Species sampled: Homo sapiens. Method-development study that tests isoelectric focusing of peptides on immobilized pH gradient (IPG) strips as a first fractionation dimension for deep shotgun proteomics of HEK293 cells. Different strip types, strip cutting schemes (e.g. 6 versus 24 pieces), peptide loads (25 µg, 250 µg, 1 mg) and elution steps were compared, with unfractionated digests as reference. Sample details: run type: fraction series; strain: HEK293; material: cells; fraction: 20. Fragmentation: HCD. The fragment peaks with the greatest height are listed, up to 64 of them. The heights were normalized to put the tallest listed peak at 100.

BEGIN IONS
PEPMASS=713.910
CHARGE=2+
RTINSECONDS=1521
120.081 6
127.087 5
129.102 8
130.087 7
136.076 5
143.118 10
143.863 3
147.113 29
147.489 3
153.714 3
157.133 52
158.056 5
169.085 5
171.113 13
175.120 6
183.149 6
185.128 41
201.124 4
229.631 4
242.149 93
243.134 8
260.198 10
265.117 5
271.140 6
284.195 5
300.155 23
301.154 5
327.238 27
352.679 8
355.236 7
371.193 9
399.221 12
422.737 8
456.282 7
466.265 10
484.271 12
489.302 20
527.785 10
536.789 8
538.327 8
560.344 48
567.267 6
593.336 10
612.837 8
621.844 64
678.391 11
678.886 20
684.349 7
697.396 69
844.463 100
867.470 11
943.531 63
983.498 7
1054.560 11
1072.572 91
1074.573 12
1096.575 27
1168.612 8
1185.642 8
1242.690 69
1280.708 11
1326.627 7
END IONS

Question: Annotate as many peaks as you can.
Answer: 120.081 is immonium F; 129.102 is y1-H2O; 130.087 is y1-NH3; 143.118 is internal-LG-CO; 147.113 is y1; 157.133 is a2; 171.113 is internal-LG; 185.128 is b2; 242.149 is b3; 243.134 is internal-LE; 260.198 is y2; 284.195 is internal-LGL; 300.155 is internal-GLE; 327.238 is a4; 355.236 is b4; 399.221 is internal-GLEV; 422.737 is y8 2+; 456.282 is a5; 466.265 is b5-H2O; 484.271 is b5; 489.302 is y5; 527.785 is y10-H2O 2+; 536.789 is y10 2+; 560.344 is y6; 593.336 is y11 2+; 612.837 is y12-H2O 2+; 621.844 is y12 2+; 678.391 is y13 2+; 697.396 is y7; 844.463 is y8; 867.470 is b8; 943.531 is y9; 1054.560 is y10-H2O; 1072.572 is y10; 1096.575 is b11; 1185.642 is y11; 1242.690 is y12; 1280.708 is b13

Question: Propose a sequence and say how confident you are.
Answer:
1) ALGLEVFHAGTALK	99%